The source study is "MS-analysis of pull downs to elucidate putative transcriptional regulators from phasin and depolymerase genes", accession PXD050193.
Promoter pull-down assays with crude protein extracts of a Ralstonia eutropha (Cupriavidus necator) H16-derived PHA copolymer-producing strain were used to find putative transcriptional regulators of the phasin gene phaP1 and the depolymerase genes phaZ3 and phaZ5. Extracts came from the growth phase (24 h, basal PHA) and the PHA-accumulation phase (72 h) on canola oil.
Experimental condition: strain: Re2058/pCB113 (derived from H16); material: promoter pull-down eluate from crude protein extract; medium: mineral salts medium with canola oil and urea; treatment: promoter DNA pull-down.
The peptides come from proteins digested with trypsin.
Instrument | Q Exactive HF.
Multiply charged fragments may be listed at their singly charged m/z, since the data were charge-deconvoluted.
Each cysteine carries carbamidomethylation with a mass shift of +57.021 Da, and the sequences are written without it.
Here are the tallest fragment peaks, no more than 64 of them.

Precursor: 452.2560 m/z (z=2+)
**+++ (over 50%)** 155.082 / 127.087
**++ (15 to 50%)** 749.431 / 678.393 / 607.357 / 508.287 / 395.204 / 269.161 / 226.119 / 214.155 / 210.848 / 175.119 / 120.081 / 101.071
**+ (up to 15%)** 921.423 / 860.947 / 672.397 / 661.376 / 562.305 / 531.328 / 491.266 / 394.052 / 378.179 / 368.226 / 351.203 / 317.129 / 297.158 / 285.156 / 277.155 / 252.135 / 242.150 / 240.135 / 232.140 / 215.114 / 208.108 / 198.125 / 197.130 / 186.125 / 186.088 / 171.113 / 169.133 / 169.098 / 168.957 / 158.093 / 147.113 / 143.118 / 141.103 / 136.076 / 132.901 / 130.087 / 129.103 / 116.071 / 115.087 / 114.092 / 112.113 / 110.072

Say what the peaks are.
175.12 is y1+ +R, 232.14 is y2+ +G, 395.20 is y3+ +Y, 508.29 is y4+ +L, 607.36 is y5+ +V, 678.39 is y6+ +A, 749.43 is y7+ +A, 155.08 is b2+ +GP, 226.12 is b3+ +A, 297.16 is b4+ +A, 158.09 is y1-NH3+, 215.11 is y2-NH3+, 378.18 is y3-NH3+, 491.27 is y4-NH3+, 208.11 is b3-H2O+, 127.09 is a2+, 198.13 is a3+, 269.16 is a4+, 141.10 is PA-CO internal, 143.12 is AV-CO internal, 169.10 is PA internal, 171.11 is AV internal, 240.14 is PAA internal, 242.15 is AAV internal, 277.16 is LY internal, 136.08 is immonium Y

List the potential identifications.
GPAAVLYGR
Est. probability: 99%

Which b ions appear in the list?
b2, b3 and b4.

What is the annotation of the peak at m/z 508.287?
m/z 508.287 is labelled y4+, which refers to the last 4 residues (LYGR), charge 1+.

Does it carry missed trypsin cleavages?
Count: 0.